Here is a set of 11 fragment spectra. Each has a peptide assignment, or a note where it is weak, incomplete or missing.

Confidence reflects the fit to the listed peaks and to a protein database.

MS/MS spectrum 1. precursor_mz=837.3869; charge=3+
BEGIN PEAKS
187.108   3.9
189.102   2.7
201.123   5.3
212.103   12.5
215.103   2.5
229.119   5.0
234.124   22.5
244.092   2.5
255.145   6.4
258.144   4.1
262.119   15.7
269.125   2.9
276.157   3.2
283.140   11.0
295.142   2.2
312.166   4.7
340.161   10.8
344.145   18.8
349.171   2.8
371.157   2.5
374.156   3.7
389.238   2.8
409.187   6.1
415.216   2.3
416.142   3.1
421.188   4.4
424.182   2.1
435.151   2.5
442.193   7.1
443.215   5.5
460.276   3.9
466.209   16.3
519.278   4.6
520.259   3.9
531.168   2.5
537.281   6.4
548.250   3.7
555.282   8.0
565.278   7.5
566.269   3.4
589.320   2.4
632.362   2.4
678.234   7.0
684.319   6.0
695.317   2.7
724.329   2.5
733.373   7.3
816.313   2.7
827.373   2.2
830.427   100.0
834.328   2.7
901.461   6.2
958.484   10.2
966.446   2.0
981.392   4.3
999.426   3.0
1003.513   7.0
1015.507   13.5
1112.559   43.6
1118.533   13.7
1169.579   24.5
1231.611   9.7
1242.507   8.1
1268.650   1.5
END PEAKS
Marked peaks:
y2 +EK 276.157
y3 +I 389.238
y4 +A 460.276
y5 +E 589.320
y7 +GS 733.373
y8 +P 830.427
y9 +A 901.461
y10 +G 958.484
y11 +G 1015.507
y12 +P 1112.559
y13 +G 1169.579
y14 +V 1268.650
b2 +[Carbamidomethyl]-GF 262.119
b3 +F 409.187
b4 +G 466.209
b5 +V 565.278
b7 +FD 827.373
b9 +GD 999.426
b12 +GAD 1242.507
y2-H2O 258.144
a2 234.124
a5 537.281
internal DV-CO 187.108
internal GPG 212.103
internal DV 215.103
internal DGA 244.092
internal GPGG 269.125
internal PGGA 283.140
internal FF 295.142
internal PGSE 371.157
internal FDGD 435.151
internal PGSEA 442.193
internal EAIE 443.215
internal PGSEAI 555.282
Match: [Carbamidomethyl]-GFFGVFDGDGADVGPGGAPGSEAIEK
How sure: favoured
Not ruled out: none

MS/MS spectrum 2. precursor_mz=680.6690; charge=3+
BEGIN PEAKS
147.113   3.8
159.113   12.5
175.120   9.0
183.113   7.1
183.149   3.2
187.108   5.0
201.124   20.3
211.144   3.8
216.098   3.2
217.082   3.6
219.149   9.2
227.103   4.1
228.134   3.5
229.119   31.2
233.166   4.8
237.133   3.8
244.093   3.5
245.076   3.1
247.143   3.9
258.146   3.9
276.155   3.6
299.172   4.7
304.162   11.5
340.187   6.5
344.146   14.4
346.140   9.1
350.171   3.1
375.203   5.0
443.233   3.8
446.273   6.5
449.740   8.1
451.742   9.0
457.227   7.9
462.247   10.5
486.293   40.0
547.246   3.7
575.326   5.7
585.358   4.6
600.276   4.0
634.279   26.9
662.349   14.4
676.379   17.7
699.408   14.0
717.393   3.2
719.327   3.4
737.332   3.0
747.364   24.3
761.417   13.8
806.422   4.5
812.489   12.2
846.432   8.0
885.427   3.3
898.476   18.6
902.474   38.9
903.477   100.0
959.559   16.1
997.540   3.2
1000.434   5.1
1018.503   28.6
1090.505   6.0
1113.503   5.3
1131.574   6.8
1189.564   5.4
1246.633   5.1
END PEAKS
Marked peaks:
y1 +R 175.120
y2 +E 304.162
y4 +QD 547.246
y5 +S 634.279
y6 +I 747.364
y7 +V 846.432
y9 +DE 1090.505
y10 +V 1189.564
b2 +SV 187.108
b3 +Y 350.171
b7-H2O 719.327
a2 159.113
Match: SVYASQTIVDEVISQDER selected as M+1
How sure: secure
Not ruled out: none

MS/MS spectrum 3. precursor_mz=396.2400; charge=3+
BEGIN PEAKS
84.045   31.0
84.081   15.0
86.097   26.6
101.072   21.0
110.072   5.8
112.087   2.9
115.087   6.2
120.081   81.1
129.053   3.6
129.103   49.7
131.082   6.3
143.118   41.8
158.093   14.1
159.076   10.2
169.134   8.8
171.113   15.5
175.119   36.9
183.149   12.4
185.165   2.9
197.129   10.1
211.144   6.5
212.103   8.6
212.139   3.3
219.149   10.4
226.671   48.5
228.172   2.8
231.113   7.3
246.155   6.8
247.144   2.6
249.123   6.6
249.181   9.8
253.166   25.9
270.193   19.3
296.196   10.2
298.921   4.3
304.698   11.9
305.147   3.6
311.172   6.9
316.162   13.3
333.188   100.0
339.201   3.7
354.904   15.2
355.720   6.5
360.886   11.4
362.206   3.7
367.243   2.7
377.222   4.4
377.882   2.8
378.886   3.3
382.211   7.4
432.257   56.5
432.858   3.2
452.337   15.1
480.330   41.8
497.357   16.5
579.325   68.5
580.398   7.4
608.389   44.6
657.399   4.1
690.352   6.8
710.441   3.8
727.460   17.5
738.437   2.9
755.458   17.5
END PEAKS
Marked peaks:
y1 +R 175.119
y2 +A 246.155
y3 +S 333.188
y4 +V 432.257
y5 +F 579.325
b2 +LR 270.193
b3 +P 367.243
b4 +L 480.330
b5 +Q 608.389
b5++ 304.698
b6 +F 755.458
y1-NH3 158.093
y3-NH3 316.162
y6-NH3 690.352
b2-NH3 253.166
b6-NH3 738.437
a4 452.337
a5 580.398
a6 727.460
internal SA-CO 131.082
internal SA 159.076
internal PL-CO 183.149
internal PL 211.144
internal FV-CO 219.149
internal FV 247.144
internal PLQ 339.201
Q-NH3 immonium 84.045
L/I immonium 86.097
Q immonium 101.072
R-NH3 immonium 112.087
F immonium 120.081
Match: LRPLQFVSAR
How sure: secure
Not ruled out: none

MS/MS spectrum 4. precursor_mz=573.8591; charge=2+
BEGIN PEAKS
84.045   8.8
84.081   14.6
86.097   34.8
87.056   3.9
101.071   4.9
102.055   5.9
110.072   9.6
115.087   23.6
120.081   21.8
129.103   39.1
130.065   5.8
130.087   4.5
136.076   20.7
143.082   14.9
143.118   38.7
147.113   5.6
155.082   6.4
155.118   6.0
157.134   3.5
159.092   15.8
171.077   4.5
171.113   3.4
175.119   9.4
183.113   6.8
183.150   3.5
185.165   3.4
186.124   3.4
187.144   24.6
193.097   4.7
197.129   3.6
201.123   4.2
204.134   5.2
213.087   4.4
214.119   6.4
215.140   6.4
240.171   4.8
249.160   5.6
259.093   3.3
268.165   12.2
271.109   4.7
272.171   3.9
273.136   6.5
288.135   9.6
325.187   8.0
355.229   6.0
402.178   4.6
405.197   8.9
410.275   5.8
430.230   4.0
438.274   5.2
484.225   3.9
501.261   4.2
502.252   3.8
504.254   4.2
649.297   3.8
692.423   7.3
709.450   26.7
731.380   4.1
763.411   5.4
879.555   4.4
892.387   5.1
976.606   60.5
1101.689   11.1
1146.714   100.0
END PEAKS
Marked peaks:
y1 +R 175.119
y2 +P 272.171
y6 709.450
y6++ 355.229
y8 +GI 879.555
y9 +P 976.606
b1 +[Carbamidomethyl]-L 171.113
b2 +P 268.165
b3 +G 325.187
b4 +I 438.274
y6-NH3 692.423
a1 143.118
a2 240.171
a4 410.275
precursor 1146.714
L/I immonium 86.097
Match: [Carbamidomethyl]-LPGIPALRPR
How sure: probable
Not ruled out: none

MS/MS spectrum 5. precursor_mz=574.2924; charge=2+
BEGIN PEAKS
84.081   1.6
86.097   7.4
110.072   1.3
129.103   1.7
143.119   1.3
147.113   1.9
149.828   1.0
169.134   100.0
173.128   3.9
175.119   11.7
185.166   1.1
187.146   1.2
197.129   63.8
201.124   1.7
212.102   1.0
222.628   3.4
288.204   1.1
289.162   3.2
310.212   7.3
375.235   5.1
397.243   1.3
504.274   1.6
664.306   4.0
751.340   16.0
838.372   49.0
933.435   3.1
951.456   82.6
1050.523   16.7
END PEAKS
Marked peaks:
y1 +R 175.119
y2 +I 288.204
y3 +S 375.235
y4 +E 504.274
y5 +C[Carbamidomethyl] 664.306
y6 +S 751.340
y7 +S 838.372
y8 +L 951.456
y9 +V 1050.523
b2 +PV 197.129
b3 +L 310.212
b4 +S 397.243
a2 169.134
internal LS-CO 173.128
internal LS 201.124
L/I immonium 86.097
Match: PVLSSC[Carbamidomethyl]ESIR
How sure: secure
Not ruled out: none

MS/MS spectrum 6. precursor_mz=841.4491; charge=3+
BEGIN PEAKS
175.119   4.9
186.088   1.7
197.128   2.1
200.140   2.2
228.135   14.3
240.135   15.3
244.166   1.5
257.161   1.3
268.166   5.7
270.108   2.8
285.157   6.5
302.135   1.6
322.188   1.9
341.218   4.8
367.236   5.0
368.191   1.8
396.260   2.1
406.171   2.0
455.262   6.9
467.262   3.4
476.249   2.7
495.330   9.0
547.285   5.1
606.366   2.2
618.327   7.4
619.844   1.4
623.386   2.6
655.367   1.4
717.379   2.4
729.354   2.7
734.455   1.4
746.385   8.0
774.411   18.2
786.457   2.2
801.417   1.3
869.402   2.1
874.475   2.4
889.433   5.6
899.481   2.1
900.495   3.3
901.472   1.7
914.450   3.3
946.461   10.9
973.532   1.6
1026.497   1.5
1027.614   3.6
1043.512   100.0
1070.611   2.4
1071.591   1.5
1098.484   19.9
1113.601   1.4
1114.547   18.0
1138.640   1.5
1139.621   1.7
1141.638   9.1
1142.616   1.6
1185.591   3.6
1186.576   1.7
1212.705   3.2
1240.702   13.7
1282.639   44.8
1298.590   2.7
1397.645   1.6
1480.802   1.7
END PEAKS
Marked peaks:
y1 +R 175.119
y4 +SVD 476.249
y5 +A 547.285
y8 +GGL 774.411
y9 +D 889.433
y10 +G 946.461
y11 +P 1043.512
y12 +A 1114.547
y13 +A 1185.591
y14 +P 1282.639
b2 +[Carbamidomethyl]-LG 228.135
b3 +I 341.218
b4 +N 455.262
b5 +Y 618.327
b6 +Q 746.385
b7 +K 874.475
b9 +PV 1070.611
b10 +A 1141.638
b11 +V 1240.702
b6-NH3 729.354
a2 200.140
a11 1212.705
internal PV 197.128
internal PAA 240.135
internal QK 257.161
internal PVA 268.166
internal PGD 270.108
internal GIN 285.157
internal SVD 302.135
internal PVAV 367.236
internal KPVA 396.260
internal NYQ 406.171
Match: [Carbamidomethyl]-LGINYQKPVAVPAAPGDGGLASVDR
How sure: favoured
Not ruled out: none

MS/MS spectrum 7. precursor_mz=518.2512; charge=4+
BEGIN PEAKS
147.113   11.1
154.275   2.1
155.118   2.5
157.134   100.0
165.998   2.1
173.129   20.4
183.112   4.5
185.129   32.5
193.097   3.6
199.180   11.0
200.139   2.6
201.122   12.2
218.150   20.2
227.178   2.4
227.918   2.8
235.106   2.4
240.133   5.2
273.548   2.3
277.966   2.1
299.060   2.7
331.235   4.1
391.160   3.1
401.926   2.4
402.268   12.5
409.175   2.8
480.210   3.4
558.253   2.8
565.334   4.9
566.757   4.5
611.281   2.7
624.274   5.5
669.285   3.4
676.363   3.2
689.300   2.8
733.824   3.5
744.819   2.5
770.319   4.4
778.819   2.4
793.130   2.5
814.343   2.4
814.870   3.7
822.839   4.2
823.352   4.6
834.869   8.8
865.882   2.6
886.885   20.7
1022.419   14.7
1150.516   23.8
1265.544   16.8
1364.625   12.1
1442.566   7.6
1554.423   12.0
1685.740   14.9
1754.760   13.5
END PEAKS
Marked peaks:
y1 +K 147.113
y2 +A 218.150
y3 +I 331.235
y4 +A 402.268
y5 +Y 565.334
y11 1265.544
y12 +V 1364.625
y14++ +YT 814.870
y15 +G 1685.740
y16++ +S 886.885
b2 +AL 185.129
y2-H2O 200.139
y2-NH3 201.122
y6-NH3 676.363
y11-H2O++ 624.274
y15-NH3++ 834.869
y16-H2O 1754.760
a2 157.134
internal SF 235.106
internal SGYT 409.175
Match: ALLSGYTVDGSFQQYAIAK with a calcium ion in place of two protons (+37.947 Da) (unlocalised)
How sure: probable
Not ruled out: none

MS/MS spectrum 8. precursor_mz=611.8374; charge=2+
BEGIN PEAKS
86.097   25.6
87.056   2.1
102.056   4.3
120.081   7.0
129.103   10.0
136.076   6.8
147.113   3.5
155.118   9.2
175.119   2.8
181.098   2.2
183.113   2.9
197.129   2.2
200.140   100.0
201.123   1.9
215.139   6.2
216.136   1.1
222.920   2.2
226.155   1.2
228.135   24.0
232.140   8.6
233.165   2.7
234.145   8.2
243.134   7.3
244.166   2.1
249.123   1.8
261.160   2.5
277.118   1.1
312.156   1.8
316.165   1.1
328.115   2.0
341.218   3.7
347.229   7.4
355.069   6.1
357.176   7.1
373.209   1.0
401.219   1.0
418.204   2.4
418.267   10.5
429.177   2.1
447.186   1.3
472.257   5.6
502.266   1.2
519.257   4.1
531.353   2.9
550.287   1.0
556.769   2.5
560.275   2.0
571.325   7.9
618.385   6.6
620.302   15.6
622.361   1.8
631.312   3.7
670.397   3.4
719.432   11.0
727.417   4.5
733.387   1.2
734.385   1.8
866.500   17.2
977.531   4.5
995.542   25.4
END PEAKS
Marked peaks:
y1 +K 147.113
y2 +S 234.145
y3 +L 347.229
y4 +A 418.267
y5 +I 531.353
y6 +S 618.385
y7 +T 719.432
y8 +F 866.500
y9 +E 995.542
b2 +[Carbamidomethyl]-GL 228.135
b3 +E 357.176
y1-H2O 129.103
y2-H2O 216.136
y9-H2O 977.531
a1 87.056
a2 200.140
internal SI-H2O 183.113
internal SI 201.123
internal LE-CO 215.139
internal LE 243.134
internal FT 249.123
internal EF 277.118
internal TSIA 373.209
L/I immonium 86.097
E immonium 102.056
F immonium 120.081
Match: [Carbamidomethyl]-GLEFTSIALSK
How sure: favoured
Not ruled out: none

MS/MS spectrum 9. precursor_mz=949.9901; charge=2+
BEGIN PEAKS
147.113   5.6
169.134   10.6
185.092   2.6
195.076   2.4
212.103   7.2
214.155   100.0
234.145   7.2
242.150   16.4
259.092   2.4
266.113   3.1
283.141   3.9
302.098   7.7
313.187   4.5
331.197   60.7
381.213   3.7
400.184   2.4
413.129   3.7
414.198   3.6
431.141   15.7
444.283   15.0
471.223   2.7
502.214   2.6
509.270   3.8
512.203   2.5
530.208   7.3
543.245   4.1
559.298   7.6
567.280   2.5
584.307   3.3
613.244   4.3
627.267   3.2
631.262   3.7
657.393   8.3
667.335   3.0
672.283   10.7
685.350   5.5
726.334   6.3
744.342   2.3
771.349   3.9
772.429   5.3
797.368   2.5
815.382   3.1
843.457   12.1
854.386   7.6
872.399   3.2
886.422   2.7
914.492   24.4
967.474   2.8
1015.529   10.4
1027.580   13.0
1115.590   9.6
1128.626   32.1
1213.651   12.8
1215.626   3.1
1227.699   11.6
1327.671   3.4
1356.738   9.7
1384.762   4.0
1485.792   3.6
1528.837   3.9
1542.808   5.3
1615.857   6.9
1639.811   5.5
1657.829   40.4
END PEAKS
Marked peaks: none made
Match: none found

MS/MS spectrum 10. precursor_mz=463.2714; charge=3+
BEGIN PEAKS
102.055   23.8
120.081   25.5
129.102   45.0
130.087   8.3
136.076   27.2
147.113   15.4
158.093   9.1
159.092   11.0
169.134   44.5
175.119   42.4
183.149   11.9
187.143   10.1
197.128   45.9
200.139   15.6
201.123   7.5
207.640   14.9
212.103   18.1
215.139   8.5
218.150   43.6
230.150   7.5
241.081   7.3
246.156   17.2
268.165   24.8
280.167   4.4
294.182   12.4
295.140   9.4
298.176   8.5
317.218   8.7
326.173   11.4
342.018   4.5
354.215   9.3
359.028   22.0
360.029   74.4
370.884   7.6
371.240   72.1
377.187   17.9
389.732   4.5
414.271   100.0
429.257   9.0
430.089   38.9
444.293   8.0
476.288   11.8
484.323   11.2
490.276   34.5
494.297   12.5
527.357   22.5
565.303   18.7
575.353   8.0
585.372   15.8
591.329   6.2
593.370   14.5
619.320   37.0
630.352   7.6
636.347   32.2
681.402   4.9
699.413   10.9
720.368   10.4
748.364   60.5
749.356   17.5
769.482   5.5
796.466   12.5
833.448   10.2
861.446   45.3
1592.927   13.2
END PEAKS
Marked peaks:
y1 +K 147.113
y2 +A 218.150
y3 +V 317.218
y4 +P 414.271
y4++ 207.640
y5 +L 527.357
y7 +EL 769.482
b3 +[Carbamidomethyl]-RYL 490.276
b4 +E 619.320
b5 +E 748.364
b6 +L 861.446
y1-H2O 129.102
y1-NH3 130.087
y2-H2O 200.139
y2-NH3 201.123
a4 591.329
a5 720.368
a6 833.448
internal PVA 268.165
E immonium 102.055
Y immonium 136.076
Match: [Carbamidomethyl]-RYLEELLPVAK
How sure: favoured
Not ruled out: none

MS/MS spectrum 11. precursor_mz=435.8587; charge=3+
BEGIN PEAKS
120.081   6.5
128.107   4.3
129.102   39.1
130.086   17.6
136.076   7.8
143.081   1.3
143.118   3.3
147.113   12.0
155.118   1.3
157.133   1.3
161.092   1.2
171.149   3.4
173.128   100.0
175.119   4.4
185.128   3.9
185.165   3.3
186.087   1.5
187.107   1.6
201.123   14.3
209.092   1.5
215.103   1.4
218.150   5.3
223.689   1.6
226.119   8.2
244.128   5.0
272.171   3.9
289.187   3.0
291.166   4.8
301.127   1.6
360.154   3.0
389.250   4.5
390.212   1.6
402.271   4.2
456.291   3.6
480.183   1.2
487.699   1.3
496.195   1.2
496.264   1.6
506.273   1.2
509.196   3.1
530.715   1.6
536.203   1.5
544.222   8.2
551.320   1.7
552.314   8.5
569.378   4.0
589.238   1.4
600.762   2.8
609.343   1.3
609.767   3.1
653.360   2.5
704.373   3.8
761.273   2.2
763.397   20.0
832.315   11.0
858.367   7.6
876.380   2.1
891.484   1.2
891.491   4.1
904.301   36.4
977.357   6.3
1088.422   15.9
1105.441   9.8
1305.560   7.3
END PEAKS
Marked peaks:
y1 +K 147.113
y2 +A 218.150
y3 +A 289.187
y4 +L 402.271
y8 876.380
y10 +ND 1105.441
y11++ +L 609.767
b2 +SL 201.123
b8 904.301
b10 +LA 1088.422
y1-H2O 129.102
y1-NH3 130.086
y8-H2O 858.367
y10-H2O++ 544.222
y11-H2O++ 600.762
a2 173.128
precursor 1305.560
internal AA 143.081
internal LA-CO 157.133
internal LA 185.128
Y immonium 136.076
Match: SLNDYSADLAAK + a calcium ion in place of two protons (+37.947 Da) (site open)
How sure: probable
Not ruled out: none

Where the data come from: Biological source: Verticillium dahliae JR2. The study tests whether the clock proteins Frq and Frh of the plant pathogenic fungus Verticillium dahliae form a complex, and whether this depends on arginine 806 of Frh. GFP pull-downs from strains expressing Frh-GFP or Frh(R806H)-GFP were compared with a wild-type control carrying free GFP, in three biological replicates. Mycelia grown 2 days in simulated xylem medium in light; GFP-trap pull-down; chloroform-methanol extraction; trypsin digestion with RapiGest; StageTip cleanup; LC-MS/MS on Q Exactive HF (HCD); MaxQuant/Perseus label-free analysis. The digest was prepared with trypsin. MS used: Q Exactive HF. Fragments with a clear isotope pattern were recalculated as singly charged ions.